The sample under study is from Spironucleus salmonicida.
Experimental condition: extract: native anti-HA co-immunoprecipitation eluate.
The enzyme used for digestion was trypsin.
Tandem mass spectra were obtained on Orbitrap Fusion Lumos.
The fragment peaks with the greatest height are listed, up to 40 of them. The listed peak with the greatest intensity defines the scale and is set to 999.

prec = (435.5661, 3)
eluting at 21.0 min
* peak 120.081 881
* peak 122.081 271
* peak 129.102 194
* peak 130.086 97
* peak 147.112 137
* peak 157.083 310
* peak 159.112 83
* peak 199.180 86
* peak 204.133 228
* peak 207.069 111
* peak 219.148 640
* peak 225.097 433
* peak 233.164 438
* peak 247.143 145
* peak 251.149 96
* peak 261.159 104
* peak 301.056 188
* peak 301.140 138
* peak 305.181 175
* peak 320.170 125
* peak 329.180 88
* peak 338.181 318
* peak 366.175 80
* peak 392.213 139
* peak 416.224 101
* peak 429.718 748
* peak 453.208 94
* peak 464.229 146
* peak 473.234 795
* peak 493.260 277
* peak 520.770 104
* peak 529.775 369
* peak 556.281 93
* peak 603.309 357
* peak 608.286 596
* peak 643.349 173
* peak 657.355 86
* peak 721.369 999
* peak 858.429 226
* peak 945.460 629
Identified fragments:
147.112 → y1
204.133 → y2
305.181 → y3
392.213 → y4
493.260 → y5
608.286 → y6
721.369 → y7
858.429 → y8
429.718 → y8^2+
945.460 → y9
473.234 → y9^2+
529.775 → y10^2+
603.309 → y11^2+
247.143 → b2
129.102 → y1-18
130.086 → y1-17
464.229 → y9-18^2+
520.770 → y10-18^2+
219.148 → a2
225.097 → internal-SH
233.164 → internal-FI-28
251.149 → internal-HL
261.159 → internal-FI
320.170 → internal-ISH-18
338.181 → internal-ISH
366.175 → internal-HLD
453.208 → internal-SHLD
120.081 → imm(F)
First choice: VFISHLDTSTGK
How sure: firm, 99%
Modified residues: none; Theoretical neutral mass: 1303.6772 Da; Mass error: -0.6 ppm; Bond coverage: 11 of 11; Species: Spironucleus salmonicida